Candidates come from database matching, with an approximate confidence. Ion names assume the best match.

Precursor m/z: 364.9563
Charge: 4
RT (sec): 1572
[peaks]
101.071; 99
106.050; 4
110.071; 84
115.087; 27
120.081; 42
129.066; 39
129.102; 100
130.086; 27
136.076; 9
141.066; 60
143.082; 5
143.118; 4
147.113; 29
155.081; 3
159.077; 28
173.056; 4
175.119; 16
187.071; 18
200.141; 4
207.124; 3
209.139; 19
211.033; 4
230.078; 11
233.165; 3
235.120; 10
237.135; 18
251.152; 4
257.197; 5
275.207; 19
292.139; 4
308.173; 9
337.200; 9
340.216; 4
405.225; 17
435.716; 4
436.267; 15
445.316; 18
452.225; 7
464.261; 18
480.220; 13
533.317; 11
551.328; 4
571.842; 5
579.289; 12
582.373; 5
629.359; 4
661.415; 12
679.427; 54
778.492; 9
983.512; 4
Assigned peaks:
y1	147.113
y2	275.207
y4	445.316
y5	582.373
y6	679.427
y6++	340.216
y7	778.492
y11++	571.842
y12++	629.359
b2	129.066
y1-H2O	129.102
y1-NH3	130.086
y2-H2O	257.197
a2	101.071
int(AA-CO)	115.087
int(AA)	143.082
int(AD-CO)	159.077
int(DG)	173.056
int(AD)	187.071
int(PH-CO)	207.124
int(HV-CO)	209.139
int(DGG)	230.078
int(PH)	235.120
int(HV)	237.135
int(LH)	251.152
int(PHG)	292.139
int(GLH)	308.173
int(PHGI)	405.225
int(HGIK)	436.267
int(PHGIK)	533.317
immonium H	110.071
Rank 1: GAADGGLHVPHGIKK
Confidence in the match: 99%
PTMs: none | Mass error: +1.0 ppm | Intensity explained: 75% | Cleavages seen: 9 of 14 | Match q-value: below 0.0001 | Protein: Ribosomal protein L5, putative (BN1205_011140, B9PV52)

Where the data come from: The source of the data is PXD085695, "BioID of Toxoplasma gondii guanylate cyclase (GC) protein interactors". The sample was sourced from Toxoplasma gondii RH. The study looks for proteins that interact with the Toxoplasma gondii guanylate cyclase (GC) complex using BioID proximity labeling. Tachyzoites expressing endogenously tagged GC-BirA-3HA and parental untagged tachyzoites were labeled with biotin, and biotinylated proteins were captured on streptavidin beads and identified by LC-MS/MS, with two biological replicates per line. Conditions of this sample: strain: RH; material: tachyzoites (purified from human foreskin fibroblasts); treatment: biotin 160 µM; time: 18 h; medium: D10 medium on human foreskin fibroblasts; extract: streptavidin pull-down of biotinylated proteins, on-bead trypsin digest. Digestion: trypsin. Note that the instrument was Q Exactive.